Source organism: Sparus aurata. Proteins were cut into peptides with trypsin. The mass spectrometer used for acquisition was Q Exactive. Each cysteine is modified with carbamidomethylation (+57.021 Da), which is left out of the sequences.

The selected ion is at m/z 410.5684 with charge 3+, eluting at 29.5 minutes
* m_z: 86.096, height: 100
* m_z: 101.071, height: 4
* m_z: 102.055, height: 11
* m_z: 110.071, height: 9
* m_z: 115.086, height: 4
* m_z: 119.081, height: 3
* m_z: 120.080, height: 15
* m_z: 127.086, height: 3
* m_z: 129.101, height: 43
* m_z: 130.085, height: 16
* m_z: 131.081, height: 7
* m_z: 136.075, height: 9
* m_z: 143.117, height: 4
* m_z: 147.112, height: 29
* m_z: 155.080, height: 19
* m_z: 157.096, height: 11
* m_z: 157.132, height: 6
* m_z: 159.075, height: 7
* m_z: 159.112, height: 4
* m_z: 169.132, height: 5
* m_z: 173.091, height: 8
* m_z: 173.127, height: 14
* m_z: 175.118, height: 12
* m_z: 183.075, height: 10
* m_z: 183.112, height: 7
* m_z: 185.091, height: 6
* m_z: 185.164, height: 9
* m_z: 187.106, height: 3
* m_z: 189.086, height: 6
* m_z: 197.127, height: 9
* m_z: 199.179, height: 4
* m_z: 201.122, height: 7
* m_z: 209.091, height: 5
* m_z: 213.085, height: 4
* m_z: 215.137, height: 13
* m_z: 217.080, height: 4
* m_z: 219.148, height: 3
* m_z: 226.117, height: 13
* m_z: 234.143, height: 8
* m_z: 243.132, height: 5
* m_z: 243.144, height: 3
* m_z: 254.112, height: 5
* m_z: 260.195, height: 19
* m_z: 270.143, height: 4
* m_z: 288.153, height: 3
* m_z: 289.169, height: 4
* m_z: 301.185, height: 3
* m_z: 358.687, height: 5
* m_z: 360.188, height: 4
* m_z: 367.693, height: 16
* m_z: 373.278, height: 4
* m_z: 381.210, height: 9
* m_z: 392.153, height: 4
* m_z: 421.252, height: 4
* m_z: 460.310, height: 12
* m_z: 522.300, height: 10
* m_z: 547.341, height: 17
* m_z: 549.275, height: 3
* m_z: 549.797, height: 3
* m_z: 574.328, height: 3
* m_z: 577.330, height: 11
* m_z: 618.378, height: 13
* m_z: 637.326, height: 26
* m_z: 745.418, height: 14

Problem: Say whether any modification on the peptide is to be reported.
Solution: No reportable modification.

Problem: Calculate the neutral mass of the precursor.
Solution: It is 1228.683 Da, since (m/z − 1.00728) × 3 gives that value.

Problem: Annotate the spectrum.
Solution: 86.10 is immonium L/I; 102.06 is immonium E; 120.08 is immonium F; 129.10 is y1-H2O+; 130.09 is y1-NH3+; 147.11 is y1+; 215.14 is a2+; 234.14 is y2+; 243.13 is b2+; 289.17 is y5++; 381.21 is y3+; 549.80 is y10-H2O++; 577.33 is y5+; 745.42 is y7+

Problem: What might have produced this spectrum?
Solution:
1) LENKPAPVFSK 99%